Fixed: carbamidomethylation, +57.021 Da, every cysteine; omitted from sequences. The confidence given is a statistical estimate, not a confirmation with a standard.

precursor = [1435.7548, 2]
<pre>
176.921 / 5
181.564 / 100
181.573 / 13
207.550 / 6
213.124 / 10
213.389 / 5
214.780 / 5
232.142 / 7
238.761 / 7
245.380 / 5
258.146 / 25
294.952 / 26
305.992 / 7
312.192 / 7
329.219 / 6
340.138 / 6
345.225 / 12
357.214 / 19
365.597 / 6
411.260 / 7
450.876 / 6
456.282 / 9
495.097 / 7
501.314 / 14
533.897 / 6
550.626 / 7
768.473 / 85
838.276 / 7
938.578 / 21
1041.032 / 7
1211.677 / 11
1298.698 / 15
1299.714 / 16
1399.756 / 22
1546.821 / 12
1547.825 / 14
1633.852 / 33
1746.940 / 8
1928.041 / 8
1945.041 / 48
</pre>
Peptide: TGVVVGPDSNPTLSFTSGSEGIPK(ac)GVLGR
Certainty: 0.99
Monoisotopic mass: 2869.4822 Da; Error: +4.5 ppm; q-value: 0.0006; Source protein: L-2-aminoadipate reductase (LYS2, P07702); Position in protein: 406-434; Organism: Saccharomyces cerevisiae; Observed mass: 2869.495 Da; Residues whose order the peaks leave open: T1-V3, G6-N10, P11-T12, G18-E20, G21-I22, P23-K24, G25-V26, G28-R29
Peaks accounted for:
y2: 232.142
y3: 345.225
y5: 501.314
y7: 768.473
y9: 938.578
y12: 1211.677
y13: 1298.698
y14: 1399.756
y15: 1546.821
y16: 1633.852
y17: 1746.940
y19: 1945.041
b3: 258.146
b4: 357.214
b5: 456.282
a4: 329.219
PTL internal: 312.192
y15 isotope: 1547.825

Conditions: Source organism: Saccharomyces cerevisiae. The protease used was trypsin. Acquired on Orbitrap Eclipse with HCD.